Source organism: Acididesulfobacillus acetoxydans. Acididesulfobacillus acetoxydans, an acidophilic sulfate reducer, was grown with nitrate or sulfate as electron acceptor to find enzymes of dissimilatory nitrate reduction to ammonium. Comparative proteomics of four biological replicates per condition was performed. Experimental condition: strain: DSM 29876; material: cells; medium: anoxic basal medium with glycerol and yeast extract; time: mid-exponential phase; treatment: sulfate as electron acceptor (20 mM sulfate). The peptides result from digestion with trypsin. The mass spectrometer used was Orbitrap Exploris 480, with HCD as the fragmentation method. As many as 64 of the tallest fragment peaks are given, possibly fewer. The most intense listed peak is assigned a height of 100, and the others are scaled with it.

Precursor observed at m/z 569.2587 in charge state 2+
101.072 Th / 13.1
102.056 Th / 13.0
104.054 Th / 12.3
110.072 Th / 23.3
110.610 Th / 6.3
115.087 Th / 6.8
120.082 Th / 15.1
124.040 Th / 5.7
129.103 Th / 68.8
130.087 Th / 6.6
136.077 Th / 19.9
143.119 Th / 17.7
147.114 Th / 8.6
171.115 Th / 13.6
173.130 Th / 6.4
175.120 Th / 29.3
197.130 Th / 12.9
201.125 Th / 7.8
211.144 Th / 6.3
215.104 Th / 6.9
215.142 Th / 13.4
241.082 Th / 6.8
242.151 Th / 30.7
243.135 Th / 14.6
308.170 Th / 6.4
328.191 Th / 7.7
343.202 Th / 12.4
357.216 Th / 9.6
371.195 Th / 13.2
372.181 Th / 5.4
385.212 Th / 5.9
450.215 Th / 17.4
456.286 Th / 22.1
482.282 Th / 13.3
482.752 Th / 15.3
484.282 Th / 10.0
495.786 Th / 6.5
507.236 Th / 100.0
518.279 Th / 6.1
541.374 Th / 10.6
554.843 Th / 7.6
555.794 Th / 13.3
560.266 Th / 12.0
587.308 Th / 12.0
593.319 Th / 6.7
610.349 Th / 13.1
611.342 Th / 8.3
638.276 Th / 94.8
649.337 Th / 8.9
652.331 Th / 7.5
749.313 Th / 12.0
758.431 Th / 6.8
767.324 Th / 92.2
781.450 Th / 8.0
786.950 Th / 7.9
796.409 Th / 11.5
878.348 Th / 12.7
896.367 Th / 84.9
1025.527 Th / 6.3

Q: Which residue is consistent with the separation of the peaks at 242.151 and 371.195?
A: Observed 129.044, residue mass 129.043, matched to glutamate (E).

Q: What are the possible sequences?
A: AGLEEMGGMSR (secure)

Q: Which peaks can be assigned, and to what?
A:
y1	175.120
y4	450.215
y5	507.236
y6	638.276
y7	767.324
y8	896.367
b3	242.151
b4	371.195
y7-H2O	749.313
y8-H2O	878.348
a2	101.072
a4	343.202
internal-GL-CO	143.119
internal-GL	171.115
internal-LE-CO	215.142
internal-LE	243.135
internal-LEE	372.181
Imm-E	102.056
Imm-M	104.054

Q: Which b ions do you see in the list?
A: b3 and b4.

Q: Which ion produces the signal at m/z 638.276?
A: At m/z 638.276: y6, corresponding to the last 6 residues (MGGMSR), charge 1+.

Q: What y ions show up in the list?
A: y1, y4, y5, y6, y7 and y8.